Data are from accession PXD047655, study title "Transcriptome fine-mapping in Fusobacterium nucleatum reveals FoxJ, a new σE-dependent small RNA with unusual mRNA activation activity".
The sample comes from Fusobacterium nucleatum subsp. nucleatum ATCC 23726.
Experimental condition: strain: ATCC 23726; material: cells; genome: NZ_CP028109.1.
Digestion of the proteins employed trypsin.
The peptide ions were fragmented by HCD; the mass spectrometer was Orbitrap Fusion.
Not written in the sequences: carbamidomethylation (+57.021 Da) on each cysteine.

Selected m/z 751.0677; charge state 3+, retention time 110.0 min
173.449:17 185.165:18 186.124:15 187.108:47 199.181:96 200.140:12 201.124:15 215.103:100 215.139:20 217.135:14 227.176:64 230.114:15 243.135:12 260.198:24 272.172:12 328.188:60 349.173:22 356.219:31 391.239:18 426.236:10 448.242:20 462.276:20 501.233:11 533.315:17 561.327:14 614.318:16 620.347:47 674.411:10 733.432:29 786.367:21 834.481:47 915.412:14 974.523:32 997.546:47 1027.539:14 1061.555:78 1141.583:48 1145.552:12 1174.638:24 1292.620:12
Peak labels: 186.124 (GK internal); 199.181 (a2); 201.124 (LS internal); 215.139 (TL internal); 227.176 (b2); 230.114 (SAA internal); 243.135 (LE internal); 260.198 (y2); 356.219 (b3); 391.239 (y3); 462.276 (y4); 533.315 (y5); 620.347 (y6); 733.432 (y7); 834.481 (y8); 997.546 (y9); 1027.539 (b9); 1141.583 (b10)
Potential peptides:
1. ILELGKEDENIYTLSAAMIK: 99%
Mods: none
Elemental formula: C100H167N23O33S
Theoretical neutral mass: 2250.1817 Da
Precursor mass error: -0.2 ppm
Explained intensity: 50%
Cleavages seen: 12 of 19
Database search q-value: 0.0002
Species: Fusobacterium nucleatum